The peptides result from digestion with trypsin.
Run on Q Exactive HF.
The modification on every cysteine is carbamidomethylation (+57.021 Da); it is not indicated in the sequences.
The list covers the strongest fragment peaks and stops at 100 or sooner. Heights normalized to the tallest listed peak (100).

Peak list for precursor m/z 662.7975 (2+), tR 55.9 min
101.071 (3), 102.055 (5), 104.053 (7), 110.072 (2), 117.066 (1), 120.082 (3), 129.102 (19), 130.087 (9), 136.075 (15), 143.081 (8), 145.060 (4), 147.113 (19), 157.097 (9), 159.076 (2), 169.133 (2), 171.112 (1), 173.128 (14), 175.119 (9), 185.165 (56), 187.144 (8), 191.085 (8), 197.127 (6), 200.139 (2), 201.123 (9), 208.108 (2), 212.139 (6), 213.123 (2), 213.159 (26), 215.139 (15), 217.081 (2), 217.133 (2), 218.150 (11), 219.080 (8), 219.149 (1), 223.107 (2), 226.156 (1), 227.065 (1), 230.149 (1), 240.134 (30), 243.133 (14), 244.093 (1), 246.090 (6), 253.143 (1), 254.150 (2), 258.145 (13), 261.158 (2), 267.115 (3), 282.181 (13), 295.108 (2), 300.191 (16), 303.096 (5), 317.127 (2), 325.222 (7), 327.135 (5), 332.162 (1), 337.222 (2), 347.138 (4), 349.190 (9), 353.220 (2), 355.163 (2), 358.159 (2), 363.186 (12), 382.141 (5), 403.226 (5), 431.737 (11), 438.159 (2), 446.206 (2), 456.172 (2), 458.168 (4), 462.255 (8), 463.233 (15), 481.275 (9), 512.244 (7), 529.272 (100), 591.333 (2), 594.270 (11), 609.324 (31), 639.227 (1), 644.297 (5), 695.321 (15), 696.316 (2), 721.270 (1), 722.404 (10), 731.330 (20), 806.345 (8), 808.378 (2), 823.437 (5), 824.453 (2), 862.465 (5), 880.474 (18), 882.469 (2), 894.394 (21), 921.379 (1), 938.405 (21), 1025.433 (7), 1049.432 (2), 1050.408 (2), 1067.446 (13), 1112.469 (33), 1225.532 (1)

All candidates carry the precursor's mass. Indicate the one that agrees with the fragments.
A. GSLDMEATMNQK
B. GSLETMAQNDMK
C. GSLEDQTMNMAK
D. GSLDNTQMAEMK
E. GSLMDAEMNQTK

C, i.e. GSLEDQTMNMAK.

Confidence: 0.99
Matched peaks: 240.134: b3-H2O | 938.405: y8 | 129.102: y1-H2O | 147.113: y1 | 463.233: y4 | 695.321: y6 | 258.145: b3 | 1067.446: y9 | 218.150: y2 | 594.270: y5 | 130.087: y1-NH3 | 349.190: y3 | 201.123: y2-NH3 | 806.345: y7-NH3 | 104.053: imm. M | 102.055: imm. E | 145.060: b2 | 347.138: internal TMN | 101.071: imm. Q | 358.159: internal LED | 1049.432: y9-H2O | 200.139: y2-H2O | 446.206: y4-NH3 | 317.127: internal NMA | 230.149: a3 | 117.066: a2 | 921.379: y8-NH3 | 332.162: y3-NH3